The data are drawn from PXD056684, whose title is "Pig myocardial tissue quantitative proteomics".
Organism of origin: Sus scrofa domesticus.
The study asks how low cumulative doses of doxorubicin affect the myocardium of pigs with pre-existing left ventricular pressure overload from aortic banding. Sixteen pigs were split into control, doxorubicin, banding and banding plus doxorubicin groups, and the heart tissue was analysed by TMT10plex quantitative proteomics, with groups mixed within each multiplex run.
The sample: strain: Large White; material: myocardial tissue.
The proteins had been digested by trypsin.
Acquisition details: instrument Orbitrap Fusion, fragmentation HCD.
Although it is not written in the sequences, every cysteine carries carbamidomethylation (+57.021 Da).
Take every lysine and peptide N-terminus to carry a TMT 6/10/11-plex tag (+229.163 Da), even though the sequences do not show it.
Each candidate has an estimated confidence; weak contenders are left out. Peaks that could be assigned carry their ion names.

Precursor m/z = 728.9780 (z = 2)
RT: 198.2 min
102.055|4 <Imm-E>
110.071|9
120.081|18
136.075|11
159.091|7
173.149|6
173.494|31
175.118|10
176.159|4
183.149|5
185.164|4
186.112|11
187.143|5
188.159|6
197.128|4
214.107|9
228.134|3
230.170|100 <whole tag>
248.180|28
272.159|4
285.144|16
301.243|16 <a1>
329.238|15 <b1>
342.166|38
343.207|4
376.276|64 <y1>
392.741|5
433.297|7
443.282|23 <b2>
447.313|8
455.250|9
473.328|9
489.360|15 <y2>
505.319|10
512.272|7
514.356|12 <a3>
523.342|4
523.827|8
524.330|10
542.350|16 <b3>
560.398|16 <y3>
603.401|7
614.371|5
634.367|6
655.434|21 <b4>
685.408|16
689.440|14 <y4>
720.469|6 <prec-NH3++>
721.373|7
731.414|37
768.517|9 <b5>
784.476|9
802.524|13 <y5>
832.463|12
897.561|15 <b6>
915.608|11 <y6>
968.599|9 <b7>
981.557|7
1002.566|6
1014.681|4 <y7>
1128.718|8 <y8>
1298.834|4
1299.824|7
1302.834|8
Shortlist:
1. VNVLLEAIK - 0.99
Formula: C62[13C]8H123N13[15N]2O17 | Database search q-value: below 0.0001 | Residues the ladder does not order: none